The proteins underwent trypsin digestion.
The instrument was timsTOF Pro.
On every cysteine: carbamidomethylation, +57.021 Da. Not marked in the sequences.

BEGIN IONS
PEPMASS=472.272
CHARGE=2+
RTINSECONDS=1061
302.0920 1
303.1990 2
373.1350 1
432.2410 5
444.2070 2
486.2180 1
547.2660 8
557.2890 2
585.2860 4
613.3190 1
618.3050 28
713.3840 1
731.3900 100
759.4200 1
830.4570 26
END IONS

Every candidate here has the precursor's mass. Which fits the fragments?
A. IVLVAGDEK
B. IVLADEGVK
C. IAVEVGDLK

Answer: B
Matched fragment ions of the b and y series: 3 for A, 6 for B and 3 for C.

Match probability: 99%
Interpreted peaks: y_3 = 303.1990, internal-ADEG = 373.1350, y_4 = 432.2410, y_5 = 547.2660, y_6 = 618.3050, y_7-H2O = 713.3840, y_7 = 731.3900, y_8 = 830.4570